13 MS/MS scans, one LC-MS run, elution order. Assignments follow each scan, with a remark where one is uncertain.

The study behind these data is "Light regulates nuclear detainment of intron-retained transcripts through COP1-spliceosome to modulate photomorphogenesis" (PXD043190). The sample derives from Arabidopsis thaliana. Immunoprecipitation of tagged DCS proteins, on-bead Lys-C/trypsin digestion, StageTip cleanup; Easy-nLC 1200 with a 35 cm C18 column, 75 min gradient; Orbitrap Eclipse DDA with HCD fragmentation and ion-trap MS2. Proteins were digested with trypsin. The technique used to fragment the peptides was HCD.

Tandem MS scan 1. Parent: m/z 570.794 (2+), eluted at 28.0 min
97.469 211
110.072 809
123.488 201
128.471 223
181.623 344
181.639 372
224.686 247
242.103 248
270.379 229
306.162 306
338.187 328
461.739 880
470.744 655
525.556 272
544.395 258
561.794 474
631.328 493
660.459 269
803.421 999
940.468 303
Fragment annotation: 306.162 -> y(2) +MR; 631.328 -> y(5) +PVE; 803.421 -> y(7) +TA; 940.468 -> y(8) +H; 470.744 -> y(8)^2+; 338.187 -> b(3) +SIH; 461.739 -> y(8)-H2O^2+; 561.794 -> precursor-H2O^2+; 110.072 -> immonium H
Candidate: SIHTAPVEMR
Confidence in the match: 80%

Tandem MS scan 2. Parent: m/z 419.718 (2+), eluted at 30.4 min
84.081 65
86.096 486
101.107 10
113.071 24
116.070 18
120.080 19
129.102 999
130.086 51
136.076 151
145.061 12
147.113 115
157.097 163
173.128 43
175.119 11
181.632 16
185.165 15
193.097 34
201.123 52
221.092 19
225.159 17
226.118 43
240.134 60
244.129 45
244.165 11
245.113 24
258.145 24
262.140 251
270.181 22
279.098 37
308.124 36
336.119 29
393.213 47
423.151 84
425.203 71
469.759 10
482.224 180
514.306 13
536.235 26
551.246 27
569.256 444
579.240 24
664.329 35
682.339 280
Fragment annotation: 147.113 -> y(1) +K; 262.140 -> y(2) +D; 425.203 -> y(3) +Y; 482.224 -> y(4) +G; 569.256 -> y(5) +S; 682.339 -> y(6) +L; 157.097 -> b(2) +GV; 270.181 -> b(3) +L; 130.086 -> y(1)-NH3; 244.129 -> y(2)-H2O; 245.113 -> y(2)-NH3; 551.246 -> y(5)-H2O; 664.329 -> y(6)-H2O; 129.102 -> a(2); 145.061 -> int(SG); 173.128 -> int(LS-CO); 193.097 -> int(GY-CO); 201.123 -> int(LS); 221.092 -> int(GY); 240.134 -> int(LSG-H2O); 258.145 -> int(LSG); 279.098 -> int(YD); 308.124 -> int(SGY); 336.119 -> int(GYD); 423.151 -> int(SGYD); 84.081 -> immonium K-NH3; 86.096 -> immonium L/I; 101.107 -> immonium K; 136.076 -> immonium Y
Candidate: GVLSGYDK
Confidence in the match: 99%
Chemical formula: C37H59N9O13; Monoisotopic mass: 837.4232 Da; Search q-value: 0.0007; Species: Arabidopsis thaliana; Order taken from the database: G1-V2

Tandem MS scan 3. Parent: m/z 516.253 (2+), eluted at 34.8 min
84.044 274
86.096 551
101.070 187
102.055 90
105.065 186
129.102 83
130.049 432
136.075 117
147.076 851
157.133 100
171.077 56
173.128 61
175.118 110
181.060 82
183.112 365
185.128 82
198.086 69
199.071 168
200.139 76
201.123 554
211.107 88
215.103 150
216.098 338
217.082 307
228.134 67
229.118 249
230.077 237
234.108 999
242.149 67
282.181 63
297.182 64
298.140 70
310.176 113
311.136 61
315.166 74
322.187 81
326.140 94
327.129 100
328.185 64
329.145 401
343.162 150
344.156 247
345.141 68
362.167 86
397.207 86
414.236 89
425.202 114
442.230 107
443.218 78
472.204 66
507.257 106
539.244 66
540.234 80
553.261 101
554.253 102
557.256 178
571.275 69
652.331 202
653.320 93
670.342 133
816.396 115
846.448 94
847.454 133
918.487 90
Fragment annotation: 147.076 -> y(1) +Q; 234.108 -> y(2) +S; 362.167 -> y(3) +Q; 229.118 -> b(2) +EV; 328.185 -> b(3) +V; 443.218 -> b(4) +D; 557.256 -> b(5) +N; 670.342 -> b(6) +I; 130.049 -> y(1)-NH3; 216.098 -> y(2)-H2O; 217.082 -> y(2)-NH3; 344.156 -> y(3)-H2O; 345.141 -> y(3)-NH3; 211.107 -> b(2)-H2O; 310.176 -> b(3)-H2O; 425.202 -> b(4)-H2O; 539.244 -> b(5)-H2O; 540.234 -> b(5)-NH3; 652.331 -> b(6)-H2O; 653.320 -> b(6)-NH3; 102.055 -> a(1); 201.123 -> a(2); 200.139 -> int(NI-CO); 215.103 -> int(VD); 228.134 -> int(NI); 230.077 -> int(DN); 242.149 -> int(IQ); 329.145 -> int(VDN); 343.162 -> int(DNI); 442.230 -> int(VDNI); 84.044 -> immonium E-H2O; 86.096 -> immonium L/I; 101.070 -> immonium Q
Candidate: EVVDNIQSQ
Confidence in the match: 99%
Chemical formula: C42H70N12O18; Monoisotopic mass: 1030.4931 Da; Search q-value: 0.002; Order taken from the database: E1-V2

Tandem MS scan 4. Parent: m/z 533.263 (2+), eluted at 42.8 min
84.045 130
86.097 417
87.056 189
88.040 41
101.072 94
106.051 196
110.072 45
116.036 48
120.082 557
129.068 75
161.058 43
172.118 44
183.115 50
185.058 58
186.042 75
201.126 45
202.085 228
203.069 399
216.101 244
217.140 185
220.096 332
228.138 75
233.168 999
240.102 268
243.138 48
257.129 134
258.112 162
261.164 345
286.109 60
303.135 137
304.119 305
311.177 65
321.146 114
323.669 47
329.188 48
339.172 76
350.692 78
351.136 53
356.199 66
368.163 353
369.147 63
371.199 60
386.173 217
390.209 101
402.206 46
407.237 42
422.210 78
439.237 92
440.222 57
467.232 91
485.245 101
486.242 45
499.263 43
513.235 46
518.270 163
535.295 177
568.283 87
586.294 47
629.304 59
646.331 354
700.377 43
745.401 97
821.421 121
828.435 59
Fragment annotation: 106.051 -> y(1) +S; 220.096 -> y(2) +N; 321.146 -> y(3) +T; 261.164 -> b(2) +FI; 390.209 -> b(3) +E; 518.270 -> b(4) +Q; 646.331 -> b(5) +Q; 745.401 -> b(6) +V; 88.040 -> y(1)-H2O; 202.085 -> y(2)-H2O; 203.069 -> y(2)-NH3; 303.135 -> y(3)-H2O; 304.119 -> y(3)-NH3; 402.206 -> y(4)-H2O; 629.304 -> b(5)-NH3; 828.435 -> b(7)-H2O; 233.168 -> a(2); 183.115 -> int(VT-H2O); 201.126 -> int(VT); 216.101 -> int(TN); 228.138 -> int(QV); 240.102 -> int(EQ-H2O); 243.138 -> int(IE); 257.129 -> int(QQ); 258.112 -> int(EQ); 311.177 -> int(QVT-H2O); 329.188 -> int(QVT); 356.199 -> int(QQV); 368.163 -> int(EQQ-H2O); 371.199 -> int(IEQ); 386.173 -> int(EQQ); 485.245 -> int(EQQV); 499.263 -> int(IEQQ); 84.045 -> immonium E-H2O; 86.097 -> immonium L/I; 87.056 -> immonium N; 101.072 -> immonium Q; 120.082 -> immonium F
Candidate: FIEQQVTNS
Confidence in the match: 99%
Chemical formula: C46H72N12O17; Monoisotopic mass: 1064.5138 Da; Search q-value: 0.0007; Order taken from the database: F1-I2

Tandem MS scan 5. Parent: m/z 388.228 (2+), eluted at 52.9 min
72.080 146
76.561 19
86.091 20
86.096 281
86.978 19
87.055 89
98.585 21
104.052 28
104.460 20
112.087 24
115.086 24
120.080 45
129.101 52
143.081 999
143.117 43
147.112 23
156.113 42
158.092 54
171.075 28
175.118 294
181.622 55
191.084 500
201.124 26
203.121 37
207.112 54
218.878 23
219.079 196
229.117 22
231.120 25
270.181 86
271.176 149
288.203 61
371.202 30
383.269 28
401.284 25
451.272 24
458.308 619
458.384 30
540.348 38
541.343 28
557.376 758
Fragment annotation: 175.118 -> y(1) +R; 288.203 -> y(2) +L; 401.284 -> y(3) +L; 458.308 -> y(4) +G; 557.376 -> y(5) +V; 219.079 -> b(2) +SM; 158.092 -> y(1)-NH3; 271.176 -> y(2)-NH3; 540.348 -> y(5)-NH3; 191.084 -> a(2); 270.181 -> int(VGL); 72.080 -> immonium V; 86.096 -> immonium L/I; 104.052 -> immonium M; 112.087 -> immonium R-NH3
Candidate: SMVGLLR
Confidence in the match: 99%
Chemical formula: C33H62N10O9S; Monoisotopic mass: 774.4422 Da; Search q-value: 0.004; Order taken from the database: S1-M2

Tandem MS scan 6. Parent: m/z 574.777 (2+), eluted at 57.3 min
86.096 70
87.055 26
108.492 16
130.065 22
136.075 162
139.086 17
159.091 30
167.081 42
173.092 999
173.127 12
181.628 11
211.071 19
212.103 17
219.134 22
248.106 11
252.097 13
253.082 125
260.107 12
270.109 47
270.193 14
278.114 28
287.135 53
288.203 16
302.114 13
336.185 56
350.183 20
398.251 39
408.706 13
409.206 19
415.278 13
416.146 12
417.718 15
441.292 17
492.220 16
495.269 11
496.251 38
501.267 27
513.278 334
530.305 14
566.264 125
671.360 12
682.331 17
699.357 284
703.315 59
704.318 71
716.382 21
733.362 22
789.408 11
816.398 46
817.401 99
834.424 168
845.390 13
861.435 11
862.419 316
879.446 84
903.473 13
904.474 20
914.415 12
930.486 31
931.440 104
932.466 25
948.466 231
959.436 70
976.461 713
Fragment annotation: 173.092 -> y(2) +PG; 287.135 -> y(3) +N; 270.193 -> b(2) +RL; 398.251 -> b(3) +Q; 513.278 -> b(4) +D; 699.357 -> b(5) +W; 350.183 -> b(5)^2+; 862.419 -> b(6) +Y; 976.461 -> b(7) +N; 270.109 -> y(3)-NH3; 495.269 -> b(4)-H2O; 496.251 -> b(4)-NH3; 682.331 -> b(5)-NH3; 845.390 -> b(6)-NH3; 959.436 -> b(7)-NH3; 671.360 -> a(5); 834.424 -> a(6); 948.466 -> a(7); 566.264 -> precursor-NH3^2+; 212.103 -> int(NP); 278.114 -> int(YN); 302.114 -> int(DW); 86.096 -> immonium L/I; 87.055 -> immonium N; 136.075 -> immonium Y; 159.091 -> immonium W
Candidate: RLQDWYNPG
Confidence in the match: 99%
Chemical formula: C52H73N15O15; Monoisotopic mass: 1147.5411 Da; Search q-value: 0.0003; Species: Arabidopsis thaliana; Order taken from the database: R1-L2, P8-G9

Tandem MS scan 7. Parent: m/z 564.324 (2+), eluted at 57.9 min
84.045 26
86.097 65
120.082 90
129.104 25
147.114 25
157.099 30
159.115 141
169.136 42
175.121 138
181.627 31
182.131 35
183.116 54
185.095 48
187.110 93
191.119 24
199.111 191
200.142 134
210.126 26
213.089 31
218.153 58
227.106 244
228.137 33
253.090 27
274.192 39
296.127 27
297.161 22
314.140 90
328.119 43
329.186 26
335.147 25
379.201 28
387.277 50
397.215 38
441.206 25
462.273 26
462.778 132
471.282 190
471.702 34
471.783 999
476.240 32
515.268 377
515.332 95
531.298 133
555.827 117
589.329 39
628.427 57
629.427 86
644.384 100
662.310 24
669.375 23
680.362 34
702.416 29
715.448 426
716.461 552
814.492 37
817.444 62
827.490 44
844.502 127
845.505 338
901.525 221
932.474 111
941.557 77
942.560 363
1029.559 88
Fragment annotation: 175.121 -> y(1) +R; 274.192 -> y(2) +V; 387.277 -> y(3) +L; 628.427 -> y(5) +IQ; 844.502 -> y(7) +ES; 941.557 -> y(8) +P; 471.282 -> y(8)^2+; 187.110 -> b(2) +VS; 462.273 -> y(8)-H2O^2+; 159.115 -> a(2); 296.127 -> int(SPE-H2O); 314.140 -> int(SPE); 329.186 -> int(SIQ); 84.045 -> immonium E-H2O; 86.097 -> immonium L/I
Candidate: VSPESIQLVR
Confidence in the match: 98%
Chemical formula: C49H86N14O16; Monoisotopic mass: 1126.6346 Da; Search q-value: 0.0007; Order taken from the database: V1-S2, E4-S5, I6-Q7

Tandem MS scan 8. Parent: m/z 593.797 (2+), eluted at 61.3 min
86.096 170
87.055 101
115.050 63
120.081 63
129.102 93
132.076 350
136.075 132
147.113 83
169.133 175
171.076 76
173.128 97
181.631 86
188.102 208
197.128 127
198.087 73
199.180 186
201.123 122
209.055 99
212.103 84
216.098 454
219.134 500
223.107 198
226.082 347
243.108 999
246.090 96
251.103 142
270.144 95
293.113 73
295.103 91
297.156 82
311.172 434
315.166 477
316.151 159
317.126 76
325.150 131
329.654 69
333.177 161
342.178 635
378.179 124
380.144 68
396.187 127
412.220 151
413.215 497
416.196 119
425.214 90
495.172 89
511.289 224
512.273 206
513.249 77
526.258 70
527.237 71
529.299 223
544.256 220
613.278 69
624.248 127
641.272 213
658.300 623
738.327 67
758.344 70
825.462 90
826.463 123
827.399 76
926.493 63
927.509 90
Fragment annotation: 219.134 -> y(2) +TV; 333.177 -> y(3) +N; 529.299 -> y(5) +PV; 243.108 -> b(2) +NQ; 342.178 -> b(3) +V; 413.215 -> b(4) +A; 544.256 -> b(5) +M; 658.300 -> b(6) +N; 201.123 -> y(2)-H2O; 315.166 -> y(3)-H2O; 316.151 -> y(3)-NH3; 511.289 -> y(5)-H2O; 512.273 -> y(5)-NH3; 226.082 -> b(2)-NH3; 325.150 -> b(3)-NH3; 396.187 -> b(4)-NH3; 641.272 -> b(6)-NH3; 738.327 -> b(7)-NH3; 87.055 -> a(1); 169.133 -> int(PV-CO); 188.102 -> int(NT-CO); 197.128 -> int(PV); 198.087 -> int(NT-H2O); 212.103 -> int(NP); 216.098 -> int(NT); 246.090 -> int(MN); 311.172 -> int(NPV); 317.126 -> int(AMN); 412.220 -> int(PVNT); 416.196 -> int(VAMN); 425.214 -> int(NPVN)
Candidate: NQVAMNPVNTV
Confidence in the match: 99%
Chemical formula: C49H83N15O17S; Monoisotopic mass: 1185.5812 Da; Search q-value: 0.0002; Order taken from the database: N1-Q2, P7-V8, T10-V11

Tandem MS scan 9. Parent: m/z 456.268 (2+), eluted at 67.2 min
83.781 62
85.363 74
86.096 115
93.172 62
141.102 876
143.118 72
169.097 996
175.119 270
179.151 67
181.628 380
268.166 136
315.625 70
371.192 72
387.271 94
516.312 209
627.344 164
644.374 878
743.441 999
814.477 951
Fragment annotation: 175.119 -> y(1) +R; 387.271 -> y(3) +LV; 516.312 -> y(4) +E; 644.374 -> y(5) +Q; 743.441 -> y(6) +V; 814.477 -> y(7) +A; 169.097 -> b(2) +PA; 268.166 -> b(3) +V; 627.344 -> y(5)-NH3; 141.102 -> a(2); 371.192 -> int(QEL); 86.096 -> immonium L/I
Candidate: PAVQELVR
Confidence in the match: 99%
Chemical formula: C40H70N12O12; Monoisotopic mass: 910.5236 Da; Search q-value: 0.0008; Order taken from the database: L6-V7

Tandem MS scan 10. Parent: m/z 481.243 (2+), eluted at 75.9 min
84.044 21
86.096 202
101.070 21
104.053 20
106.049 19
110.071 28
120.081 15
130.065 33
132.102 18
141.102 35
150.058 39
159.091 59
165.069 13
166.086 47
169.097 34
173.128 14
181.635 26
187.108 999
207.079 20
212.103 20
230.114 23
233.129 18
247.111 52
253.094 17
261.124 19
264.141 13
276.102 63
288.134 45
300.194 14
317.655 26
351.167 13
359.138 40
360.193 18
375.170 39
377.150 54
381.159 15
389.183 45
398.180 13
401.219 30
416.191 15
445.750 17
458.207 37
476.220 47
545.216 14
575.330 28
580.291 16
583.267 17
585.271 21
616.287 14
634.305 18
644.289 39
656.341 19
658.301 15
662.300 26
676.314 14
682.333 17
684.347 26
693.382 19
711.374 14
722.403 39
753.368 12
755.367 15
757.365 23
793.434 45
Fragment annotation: 187.108 -> y(2) +PA; 300.194 -> y(3) +L; 247.111 -> b(2) +VM(ox); 375.170 -> b(3) +Q; 476.220 -> b(4) +T; 662.300 -> b(5) +W; 169.097 -> y(2)-H2O; 458.207 -> b(4)-H2O; 644.289 -> b(5)-H2O; 757.365 -> b(6)-H2O; 634.305 -> a(5); 212.103 -> int(QT-H2O); 230.114 -> int(QT); 276.102 -> int(M(ox)Q); 288.134 -> int(TW); 359.138 -> int(M(ox)QT-H2O); 377.150 -> int(M(ox)QT); 398.180 -> int(QTW-H2O); 401.219 -> int(TWL); 416.191 -> int(QTW); 84.044 -> immonium Q-NH3; 86.096 -> immonium L/I; 101.070 -> immonium Q; 104.053 -> immonium M; 159.091 -> immonium W
Candidate: VM(ox)QTWLPA
Confidence in the match: 98%
Chemical formula: C44H68N10O12S; Monoisotopic mass: 960.4739 Da; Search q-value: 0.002; Species: Arabidopsis thaliana; Order taken from the database: V1-M2, P7-A8

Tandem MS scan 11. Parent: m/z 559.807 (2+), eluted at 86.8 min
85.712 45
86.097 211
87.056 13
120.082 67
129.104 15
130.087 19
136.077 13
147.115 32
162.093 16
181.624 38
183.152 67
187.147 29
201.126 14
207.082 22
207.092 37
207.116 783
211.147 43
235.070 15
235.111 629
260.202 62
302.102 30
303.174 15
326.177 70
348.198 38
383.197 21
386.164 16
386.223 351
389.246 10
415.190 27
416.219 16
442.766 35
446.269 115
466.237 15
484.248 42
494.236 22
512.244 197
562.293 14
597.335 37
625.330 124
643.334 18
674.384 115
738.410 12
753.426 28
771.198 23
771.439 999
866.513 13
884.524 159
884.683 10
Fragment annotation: 147.115 -> y(1) +K; 260.202 -> y(2) +I; 389.246 -> y(3) +E; 446.269 -> y(4) +G; 674.384 -> y(6) +LD; 771.439 -> y(7) +P; 386.223 -> y(7)^2+; 884.524 -> y(8) +L; 442.766 -> y(8)^2+; 235.111 -> b(2) +SF; 348.198 -> b(3) +L; 129.104 -> y(1)-H2O; 130.087 -> y(1)-NH3; 753.426 -> y(7)-H2O; 866.513 -> y(8)-H2O; 207.116 -> a(2); 183.152 -> int(LP-CO); 211.147 -> int(LP); 302.102 -> int(DGE); 326.177 -> int(PLD); 383.197 -> int(PLDG); 415.190 -> int(LDGE); 512.244 -> int(PLDGE); 625.330 -> int(PLDGEI); 86.097 -> immonium L/I; 120.082 -> immonium F
Candidate: SFLPLDGEIK
Confidence in the match: 99%
Chemical formula: C52H83N11O16; Monoisotopic mass: 1117.6019 Da; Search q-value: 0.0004; Order taken from the database: S1-F2, L5-D6

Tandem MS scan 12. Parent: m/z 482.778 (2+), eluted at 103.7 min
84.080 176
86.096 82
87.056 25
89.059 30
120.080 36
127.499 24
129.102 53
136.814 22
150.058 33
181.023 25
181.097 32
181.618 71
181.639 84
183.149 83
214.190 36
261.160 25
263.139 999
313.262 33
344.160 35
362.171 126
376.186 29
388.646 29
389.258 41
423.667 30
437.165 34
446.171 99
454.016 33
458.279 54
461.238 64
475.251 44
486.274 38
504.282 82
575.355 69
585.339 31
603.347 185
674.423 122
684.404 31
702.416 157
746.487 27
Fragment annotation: 263.139 -> y(2) +PF; 389.258 -> b(3) +KLF; 504.282 -> b(4) +D; 603.347 -> b(5) +V; 702.416 -> b(6) +V; 486.274 -> b(4)-H2O; 585.339 -> b(5)-H2O; 684.404 -> b(6)-H2O; 214.190 -> a(2); 575.355 -> a(5); 674.423 -> a(6); 261.160 -> int(LF); 362.171 -> int(FDV); 376.186 -> int(LFD); 461.238 -> int(FDVV); 475.251 -> int(LFDV); 84.080 -> immonium K-NH3; 86.096 -> immonium L/I; 120.080 -> immonium F
Candidate: KLFDVVPF
Confidence in the match: 95%
Chemical formula: C49H73N9O11; Monoisotopic mass: 963.5430 Da; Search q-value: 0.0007; Species: Arabidopsis thaliana; Order taken from the database: K1-F3, P7-F8

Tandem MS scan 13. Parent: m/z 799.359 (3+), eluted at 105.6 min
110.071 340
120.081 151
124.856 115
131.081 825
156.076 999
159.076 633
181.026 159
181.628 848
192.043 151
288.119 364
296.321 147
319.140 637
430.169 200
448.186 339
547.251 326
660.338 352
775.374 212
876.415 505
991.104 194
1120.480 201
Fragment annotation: 156.076 -> y(1) +H; 319.140 -> y(2) +Y; 448.186 -> y(3) +E; 547.251 -> y(4) +V; 660.338 -> y(5) +L; 775.374 -> y(6) +D; 876.415 -> y(7) +T; 159.076 -> b(2) +SA; 288.119 -> b(3) +E; 430.169 -> y(3)-H2O; 131.081 -> a(2); 110.071 -> immonium H; 120.081 -> immonium F
Candidate: SAESFAEHFTNEGLTDLVEYH
Confidence in the match: 90%
Chemical formula: C106H150N26O38; Monoisotopic mass: 2395.0604 Da; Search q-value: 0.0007; Order taken from the database: S1-A2, S4-L14